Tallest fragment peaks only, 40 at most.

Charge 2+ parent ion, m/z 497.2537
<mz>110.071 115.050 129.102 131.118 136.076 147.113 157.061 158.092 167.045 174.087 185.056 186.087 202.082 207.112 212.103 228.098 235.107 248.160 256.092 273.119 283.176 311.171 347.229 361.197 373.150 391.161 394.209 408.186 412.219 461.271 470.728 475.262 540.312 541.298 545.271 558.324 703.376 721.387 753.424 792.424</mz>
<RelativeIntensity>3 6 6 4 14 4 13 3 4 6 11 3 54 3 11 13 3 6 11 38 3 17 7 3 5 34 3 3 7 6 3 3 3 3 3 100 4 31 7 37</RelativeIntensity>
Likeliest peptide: SNAYPNVTK
Confidence: secure, 99%
Mods: none
Calculated monoisotopic mass: 992.4927 Da
Precursor mass error: +0.1 ppm
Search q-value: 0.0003
Precursor neutral mass: 992.493 Da
What each peak is: [(558.324, "y5"), (202.082, "b2"), (273.119, "b3"), (792.424, "y7"), (721.387, "y6"), (311.171, "internal PNV"), (136.076, "immonium Y"), (212.103, "internal PN"), (256.092, "b3-NH3"), (185.056, "b2-NH3"), (412.219, "internal PNVT"), (347.229, "y3"), (174.087, "a2"), (248.160, "y2"), (461.271, "y4"), (129.102, "y1-H2O"), (703.376, "y6-H2O"), (147.113, "y1"), (186.087, "internal NA"), (540.312, "y5-H2O"), (235.107, "internal AY"), (207.112, "internal AY-CO"), (361.197, "y6++"), (541.298, "y5-NH3"), (158.092, "internal NA-CO")]

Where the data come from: Conditions of this sample: material: biological traces on historical clothing; extract: SDS-PAGE single band, trypsin digest. Peptides were generated by digestion with trypsin. Data acquired on Orbitrap Astral.